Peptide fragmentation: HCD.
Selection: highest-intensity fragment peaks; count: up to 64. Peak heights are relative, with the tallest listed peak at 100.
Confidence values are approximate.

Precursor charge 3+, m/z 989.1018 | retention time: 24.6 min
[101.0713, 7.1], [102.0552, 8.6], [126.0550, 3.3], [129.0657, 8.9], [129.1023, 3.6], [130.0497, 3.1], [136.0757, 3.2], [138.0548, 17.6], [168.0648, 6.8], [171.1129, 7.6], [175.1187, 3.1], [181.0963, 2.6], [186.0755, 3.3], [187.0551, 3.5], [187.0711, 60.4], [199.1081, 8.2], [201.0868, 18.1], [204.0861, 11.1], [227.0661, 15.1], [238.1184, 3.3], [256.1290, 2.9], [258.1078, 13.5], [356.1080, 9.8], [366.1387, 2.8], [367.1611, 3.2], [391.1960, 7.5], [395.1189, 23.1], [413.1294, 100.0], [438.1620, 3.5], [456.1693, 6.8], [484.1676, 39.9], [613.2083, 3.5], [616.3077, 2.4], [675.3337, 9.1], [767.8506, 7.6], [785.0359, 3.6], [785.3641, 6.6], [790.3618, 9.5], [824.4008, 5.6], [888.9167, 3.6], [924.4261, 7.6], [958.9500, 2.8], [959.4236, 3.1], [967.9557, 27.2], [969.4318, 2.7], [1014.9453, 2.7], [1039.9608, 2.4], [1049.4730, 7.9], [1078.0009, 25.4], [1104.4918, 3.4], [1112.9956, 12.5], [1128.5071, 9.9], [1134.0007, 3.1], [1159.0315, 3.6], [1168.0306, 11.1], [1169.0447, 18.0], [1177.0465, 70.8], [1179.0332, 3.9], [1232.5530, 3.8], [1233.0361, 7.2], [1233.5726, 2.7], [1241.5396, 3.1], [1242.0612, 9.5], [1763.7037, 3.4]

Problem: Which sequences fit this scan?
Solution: [-17.0265]-QDEGAEPTGYSAELSSEGIRDDRNEEK 99%

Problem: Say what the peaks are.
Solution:
immonium Q	101.0713
immonium E	102.0552
internal-GA	129.0657
y1-H2O	129.1023
immonium Y	136.0757
internal-GI	171.1129
internal-PT-H2O	181.0963
internal-EG	187.0711
internal-PT	199.1081
internal-AE	201.0868
b2	227.0661
internal-PTG-H2O	238.1184
internal-PTG	256.1290
internal-EGA	258.1078
b3	356.1080
b4-H2O	395.1189
b4	413.1294
a5	456.1693
b5	484.1676
b6	613.2083
y10(2+)	616.3077
y5	675.3337
y13(2+)	767.8506
y6	790.3618
y14(2+)	824.4008
y15(2+)	888.9167
y16(2+)	924.4261
y17-H2O(2+)	958.9500
y17(2+)	967.9557
y18(2+)	1049.4730
y19(2+)	1078.0009
y20(2+)	1128.5071
y21-H2O(2+)	1168.0306
y21(2+)	1177.0465
y22-H2O(2+)	1232.5530
y22-NH3(2+)	1233.0361